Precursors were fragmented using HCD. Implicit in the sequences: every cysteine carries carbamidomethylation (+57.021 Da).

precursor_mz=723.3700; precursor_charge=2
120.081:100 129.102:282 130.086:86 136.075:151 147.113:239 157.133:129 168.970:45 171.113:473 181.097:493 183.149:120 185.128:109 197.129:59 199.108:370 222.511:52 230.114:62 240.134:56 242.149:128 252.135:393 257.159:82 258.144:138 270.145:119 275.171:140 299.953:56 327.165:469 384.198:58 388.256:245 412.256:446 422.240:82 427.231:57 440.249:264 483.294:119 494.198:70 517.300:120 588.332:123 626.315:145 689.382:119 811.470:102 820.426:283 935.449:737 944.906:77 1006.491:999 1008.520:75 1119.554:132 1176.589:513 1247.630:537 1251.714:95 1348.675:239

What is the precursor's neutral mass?
It is 1444.725 Da, since (m/z − 1.00728) × 2 gives that value.

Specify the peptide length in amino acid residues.
It has 14 residues.

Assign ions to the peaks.
mz,ion
147.113,y1+ +K
275.171,y2+ +Q
388.256,y3+ +L
517.300,y4+ +E
588.332,y5+ +A
689.382,y6+ +T
820.426,y7+ +M
935.449,y8+ +D
1006.491,y9+ +A
1176.589,y11+ +GL
1247.630,y12+ +A
1348.675,y13+ +T
199.108,b2+ +PT
270.145,b3+ +A
327.165,b4+ +G
440.249,b5+ +L
626.315,b7+ +AD
129.102,y1-H2O+
130.086,y1-NH3+
257.159,y2-H2O+
258.144,y2-NH3+
181.097,b2-H2O+
252.135,b3-H2O+
422.240,b5-H2O+
171.113,a2+
242.149,a3+
412.256,a5+
157.133,int(LA-CO)
185.128,int(LA)
230.114,int(TAG)

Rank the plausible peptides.
PTAGLADMTAELQK, probability 0.99

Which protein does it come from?
Signal-transducing adaptor protein 2 (STAP2, Q9UGK3), residues 380 to 393.